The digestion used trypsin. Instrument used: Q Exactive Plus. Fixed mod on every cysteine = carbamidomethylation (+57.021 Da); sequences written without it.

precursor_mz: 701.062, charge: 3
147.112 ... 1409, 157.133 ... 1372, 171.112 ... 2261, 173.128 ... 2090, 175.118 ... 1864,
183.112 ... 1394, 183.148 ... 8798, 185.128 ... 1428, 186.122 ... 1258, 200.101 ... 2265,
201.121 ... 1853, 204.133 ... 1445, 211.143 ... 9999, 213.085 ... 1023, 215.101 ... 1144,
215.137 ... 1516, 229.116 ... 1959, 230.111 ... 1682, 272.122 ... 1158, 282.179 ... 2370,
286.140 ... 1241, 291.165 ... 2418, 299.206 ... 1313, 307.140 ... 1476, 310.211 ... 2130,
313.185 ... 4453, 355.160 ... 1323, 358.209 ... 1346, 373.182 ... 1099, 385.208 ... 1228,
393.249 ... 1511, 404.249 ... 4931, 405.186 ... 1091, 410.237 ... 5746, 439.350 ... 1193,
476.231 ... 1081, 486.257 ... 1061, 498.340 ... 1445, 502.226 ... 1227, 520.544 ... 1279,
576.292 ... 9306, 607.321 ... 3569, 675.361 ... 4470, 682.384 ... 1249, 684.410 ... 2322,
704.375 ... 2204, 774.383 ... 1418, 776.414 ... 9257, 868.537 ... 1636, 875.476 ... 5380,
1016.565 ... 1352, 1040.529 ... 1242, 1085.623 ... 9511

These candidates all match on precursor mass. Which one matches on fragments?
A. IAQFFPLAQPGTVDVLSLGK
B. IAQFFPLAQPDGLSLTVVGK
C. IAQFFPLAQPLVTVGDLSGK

Candidate C: IAQFFPLAQPLVTVGDLSGK. Matches (b and y ions) = 9 for A, 8 for B and 14 for C.

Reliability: 99%
Ions assigned:
* 147.11 = y1
* 204.13 = y2
* 291.17 = y3
* 404.25 = y4
* 576.29 = y6
* 675.36 = y7
* 776.41 = y8
* 875.48 = y9
* 1085.62 = y11
* 185.13 = b2
* 313.19 = b3
* 607.32 = b5
* 704.38 = b6
* 1016.57 = b9
* 186.12 = y2-H2O
* 157.13 = a2
* 173.13 = int. VT-CO
* 183.11 = int. VT-H2O
* 183.15 = int. PL-CO
* 200.10 = int. AQ
* 201.12 = int. VT
* 211.14 = int. PL
* 229.12 = int. DL
* 272.12 = int. VGD
* 282.18 = int. PLA
* 286.14 = int. GDL
* 310.21 = int. PLV
* 358.21 = int. FPL
* 385.21 = int. VGDL
* 410.24 = int. PLAQ